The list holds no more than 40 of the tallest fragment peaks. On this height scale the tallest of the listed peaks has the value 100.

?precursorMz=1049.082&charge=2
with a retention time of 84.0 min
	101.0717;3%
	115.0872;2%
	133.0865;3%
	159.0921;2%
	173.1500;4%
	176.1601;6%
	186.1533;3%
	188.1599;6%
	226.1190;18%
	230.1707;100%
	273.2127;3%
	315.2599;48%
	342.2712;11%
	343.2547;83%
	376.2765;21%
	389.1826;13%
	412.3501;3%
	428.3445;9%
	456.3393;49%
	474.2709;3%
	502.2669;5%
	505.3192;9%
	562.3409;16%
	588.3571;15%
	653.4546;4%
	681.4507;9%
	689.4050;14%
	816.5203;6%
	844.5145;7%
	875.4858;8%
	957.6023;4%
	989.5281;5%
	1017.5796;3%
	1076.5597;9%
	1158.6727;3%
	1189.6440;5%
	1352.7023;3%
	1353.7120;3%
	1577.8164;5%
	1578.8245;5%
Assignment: (+229.16)-ILPQYLSNWTM(+15.99)EK(+229.16), near certain
Formula: C91[13C]8H155N19[15N]2O26S
Monoisotopic mass: 2096.1382 Da
Matched intensity: 88%
Bond coverage: 8 of 12
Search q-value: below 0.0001
From protein: Apoptosis-inducing factor 1, mitochondrial (Aifm1, Q9Z0X1)
Position in protein: 342-354
Species: Mus musculus
Measured neutral mass: 2096.149 Da
Order taken from the database: P3-Q4, S7-N8, W9-M11
Labelled peaks: 230.1707 is cleaved tag; 343.2547 is b(1)+; 456.3393 is b(2)+; 315.2599 is a(1)+; 376.2765 is y(1)+; 226.1190 is int. PQ; 588.3571 is y(3)-CH4SO+; 689.4050 is y(4)-CH4SO+; 389.1826 is int. PQY; 1076.5597 is y(7)-CH4SO+; 681.4507 is b(4)+; 428.3445 is a(2)+; 505.3192 is y(2)+; 875.4858 is y(5)-CH4SO+; 844.5145 is b(5)+; 816.5203 is a(5)+; 1578.8245 is y(11)-CH4SO+ iso1; 989.5281 is y(6)-CH4SO+; 1577.8164 is y(11)-CH4SO+; 502.2669 is int. LPQY; 1189.6440 is y(8)-CH4SO+; 957.6023 is b(6)+; 653.4546 is a(4)+; 101.0717 is imm. Q; 1353.7120 is y(9)-CH4SO+ iso1; 1352.7023 is y(9)-CH4SO+; 1158.6727 is b(8)+; 159.0921 is imm. W

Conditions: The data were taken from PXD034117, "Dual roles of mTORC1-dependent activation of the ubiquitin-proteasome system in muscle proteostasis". Sampled organism(s): Mus musculus. Sample conditions: material: skeletal muscle. Digestion enzyme: trypsin. Which instrument? Q Exactive HF.